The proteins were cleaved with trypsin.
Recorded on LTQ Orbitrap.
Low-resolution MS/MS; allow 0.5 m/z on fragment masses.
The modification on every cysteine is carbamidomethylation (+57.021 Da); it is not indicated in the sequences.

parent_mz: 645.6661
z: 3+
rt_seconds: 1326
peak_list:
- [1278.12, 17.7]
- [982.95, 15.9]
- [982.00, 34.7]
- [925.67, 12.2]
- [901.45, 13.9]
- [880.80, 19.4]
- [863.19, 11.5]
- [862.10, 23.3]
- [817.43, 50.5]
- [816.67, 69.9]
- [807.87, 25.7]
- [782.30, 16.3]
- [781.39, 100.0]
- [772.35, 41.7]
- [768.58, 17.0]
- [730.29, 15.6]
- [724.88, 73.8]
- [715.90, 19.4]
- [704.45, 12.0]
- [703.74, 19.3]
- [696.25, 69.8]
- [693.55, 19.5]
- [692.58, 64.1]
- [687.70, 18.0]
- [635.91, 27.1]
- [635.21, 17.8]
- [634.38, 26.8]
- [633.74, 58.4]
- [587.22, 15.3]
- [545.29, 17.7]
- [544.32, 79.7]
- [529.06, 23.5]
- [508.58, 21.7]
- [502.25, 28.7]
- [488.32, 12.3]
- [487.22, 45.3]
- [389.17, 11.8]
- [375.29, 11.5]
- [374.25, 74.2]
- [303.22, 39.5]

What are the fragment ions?
y2 +QR (303.22), y3 +A (374.25), y4 +L (487.22), y5 +G (544.32), y7 +DL (772.35), y8 +E (901.45), y13(2+) (703.74), y14(2+) +E (768.58), b13(2+) (696.25), b14(2+) +G (724.88), b15(2+) +L (781.39), b16(2+) +A (816.67), b17(2+) +Q (880.80), b14-H2O(2+) (715.90), b16-H2O(2+) (807.87), b5 or y10-NH3(2+) (529.06), y3+i (375.29), y4+i (488.32), y5+i (545.29)

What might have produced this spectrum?
QTVAEYGLTAEDLGLAQR
Assignment confidence: 99%

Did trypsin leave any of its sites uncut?
No missed sites.

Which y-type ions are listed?
y2, y3, y4, y5, y7, y8, y13 and y14.